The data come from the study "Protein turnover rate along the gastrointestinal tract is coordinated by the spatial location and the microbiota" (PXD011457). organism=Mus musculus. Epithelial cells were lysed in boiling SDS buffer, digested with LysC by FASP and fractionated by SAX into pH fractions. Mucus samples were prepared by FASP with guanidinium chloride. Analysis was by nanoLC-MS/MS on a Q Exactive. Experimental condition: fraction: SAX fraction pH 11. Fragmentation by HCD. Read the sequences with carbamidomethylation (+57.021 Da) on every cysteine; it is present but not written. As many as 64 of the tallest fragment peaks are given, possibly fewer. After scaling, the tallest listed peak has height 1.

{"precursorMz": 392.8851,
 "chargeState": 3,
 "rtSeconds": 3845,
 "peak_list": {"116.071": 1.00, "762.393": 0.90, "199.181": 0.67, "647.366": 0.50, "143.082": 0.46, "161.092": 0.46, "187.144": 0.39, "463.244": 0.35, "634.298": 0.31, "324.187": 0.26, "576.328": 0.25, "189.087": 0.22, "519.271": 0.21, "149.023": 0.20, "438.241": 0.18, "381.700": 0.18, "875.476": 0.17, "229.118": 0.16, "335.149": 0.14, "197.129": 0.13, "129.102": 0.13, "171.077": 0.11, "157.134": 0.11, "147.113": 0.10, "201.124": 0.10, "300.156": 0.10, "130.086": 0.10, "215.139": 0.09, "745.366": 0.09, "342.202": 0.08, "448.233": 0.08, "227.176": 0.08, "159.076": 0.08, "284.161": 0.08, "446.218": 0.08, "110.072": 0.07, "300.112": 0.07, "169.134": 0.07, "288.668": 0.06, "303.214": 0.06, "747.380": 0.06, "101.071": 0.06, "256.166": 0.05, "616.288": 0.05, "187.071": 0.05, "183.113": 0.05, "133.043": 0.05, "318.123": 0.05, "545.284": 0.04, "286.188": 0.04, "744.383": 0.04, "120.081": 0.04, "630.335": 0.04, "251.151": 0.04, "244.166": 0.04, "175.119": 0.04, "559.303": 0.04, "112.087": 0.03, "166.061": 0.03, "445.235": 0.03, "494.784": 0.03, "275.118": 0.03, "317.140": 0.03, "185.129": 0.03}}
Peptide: STLIDALCRK (99%)
Modified residues: only the fixed ones
Precursor mass error: +0.2 ppm
Matched intensity: 68%
Source protein: Tripeptidyl-peptidase 2 (Tpp2, Q64514)
Residues: 1131-1140
Taxon: Mus musculus
Measured neutral mass: 1175.633 Da
Order not fixed by the main ion series: S1-T2
Peak identities:
- immonium R-NH3, 112.09
- y1-H2O, 129.10
- y1-NH3, 130.09
- immonium C(cam), 133.04
- y1, 147.11
- int. AL-CO, 157.13
- int. DA-CO, 159.08
- a2, 161.09
- b2-H2O, 171.08
- int. AL, 185.13
- int. DA, 187.07
- int. TL-CO, 187.14
- b2, 189.09
- int. TL-H2O, 197.13
- int. LI-CO, 199.18
- int. ID-CO, 201.12
- int. TL, 215.14
- int. LI, 227.18
- int. ID, 229.12
- b3-H2O, 284.16
- y2-NH3, 286.19
- y4^2+, 288.67
- int. IDA, 300.16
- y2, 303.21
- int. CR, 317.14
- y5^2+, 324.19
- int. LID, 342.20
- y6^2+, 381.70
- y7^2+, 438.24
- y3-H2O, 445.24
- y3-NH3, 446.22
- y3, 463.24
- y8^2+, 494.78
- y4-NH3, 559.30
- y4, 576.33
- y5-NH3, 630.34
- y5, 647.37
- y6-H2O, 744.38
- y6-NH3, 745.37
- y6, 762.39
- y7, 875.48